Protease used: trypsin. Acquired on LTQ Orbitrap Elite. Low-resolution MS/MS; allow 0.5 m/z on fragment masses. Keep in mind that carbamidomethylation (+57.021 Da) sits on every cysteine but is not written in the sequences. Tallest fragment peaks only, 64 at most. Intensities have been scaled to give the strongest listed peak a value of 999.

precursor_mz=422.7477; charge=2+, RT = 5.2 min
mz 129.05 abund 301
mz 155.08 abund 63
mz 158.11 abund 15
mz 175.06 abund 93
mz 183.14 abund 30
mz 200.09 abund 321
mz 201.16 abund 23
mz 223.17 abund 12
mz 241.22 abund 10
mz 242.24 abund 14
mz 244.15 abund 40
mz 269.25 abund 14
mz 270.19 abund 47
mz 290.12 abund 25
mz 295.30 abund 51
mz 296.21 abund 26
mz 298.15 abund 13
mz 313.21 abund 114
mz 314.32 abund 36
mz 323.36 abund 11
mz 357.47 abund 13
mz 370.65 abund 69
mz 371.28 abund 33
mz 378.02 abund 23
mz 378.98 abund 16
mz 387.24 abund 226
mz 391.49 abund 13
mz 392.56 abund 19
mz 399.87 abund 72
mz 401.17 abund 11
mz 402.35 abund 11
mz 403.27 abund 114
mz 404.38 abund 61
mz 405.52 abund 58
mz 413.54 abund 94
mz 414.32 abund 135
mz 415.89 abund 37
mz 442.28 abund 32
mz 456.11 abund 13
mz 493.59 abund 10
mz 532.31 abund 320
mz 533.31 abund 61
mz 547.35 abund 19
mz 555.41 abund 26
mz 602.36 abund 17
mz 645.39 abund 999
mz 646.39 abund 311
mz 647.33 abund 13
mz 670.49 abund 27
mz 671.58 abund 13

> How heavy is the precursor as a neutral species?
843.481 Da = 2 × (m/z − 1.00728).

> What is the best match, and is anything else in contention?
AKLELDR 99%

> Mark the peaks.
175.06 y1
290.12 y2
403.27 y3
532.31 y4
645.39 y5
387.24 y6^2
200.09 b2
313.21 b3
442.28 b4
555.41 b5
670.49 b6
183.14 b2-NH3
295.30 b3-H2O
413.54 precursor-H2O^2
533.31 y4 13C
646.39 y5 13C
671.58 b6 13C

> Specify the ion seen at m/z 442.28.
That's b4 at m/z 442.28, in other words the first 4 residues (AKLE), charge 1+.